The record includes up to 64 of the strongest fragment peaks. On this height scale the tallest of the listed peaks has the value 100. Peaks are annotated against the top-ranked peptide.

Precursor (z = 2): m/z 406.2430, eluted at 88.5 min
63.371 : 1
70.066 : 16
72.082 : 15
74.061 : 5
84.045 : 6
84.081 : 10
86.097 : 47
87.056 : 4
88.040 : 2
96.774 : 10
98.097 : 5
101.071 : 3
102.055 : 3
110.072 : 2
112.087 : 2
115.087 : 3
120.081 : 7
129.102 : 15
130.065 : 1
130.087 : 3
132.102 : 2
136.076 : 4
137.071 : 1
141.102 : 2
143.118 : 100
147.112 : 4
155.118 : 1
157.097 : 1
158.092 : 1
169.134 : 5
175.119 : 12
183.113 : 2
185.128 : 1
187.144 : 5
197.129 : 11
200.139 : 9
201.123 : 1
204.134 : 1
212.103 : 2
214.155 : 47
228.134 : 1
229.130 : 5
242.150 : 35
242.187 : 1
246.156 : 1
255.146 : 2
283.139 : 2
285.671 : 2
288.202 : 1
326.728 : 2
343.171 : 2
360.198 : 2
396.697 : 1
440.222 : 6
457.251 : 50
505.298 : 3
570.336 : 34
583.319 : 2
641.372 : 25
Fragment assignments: a1+ at 143.118, y4+ at 457.251, L/I immonium at 86.097, a2+ at 214.155, b2+ at 242.150, y5+ at 570.336, y6+ at 641.372, P immonium at 70.066, y1+ at 175.119, y4-NH3+ at 440.222, y4++ at 229.130, N immonium at 87.056, y3+ at 360.198, y5++ at 285.671, R-NH3 immonium at 112.087, int. PN at 212.103, int. PNA at 283.139, y3-NH3+ at 343.171, y2+ at 246.156, y1-NH3+ at 158.092, int. AL at 185.128
Proposed sequence: (cam)-LALPNAR, 85%
Chemical formula: C35H62N12O10
Precursor error: +0.3 ppm
Share of listed intensity explained: 72%
Precursor neutral mass: 810.471 Da

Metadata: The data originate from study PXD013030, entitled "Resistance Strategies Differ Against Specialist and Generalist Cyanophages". Sample conditions: organism: Synechococcus; treatment: cyanophage infection. The proteins had been digested by trypsin. Tandem mass spectra were obtained on Q Exactive by means of HCD fragmentation.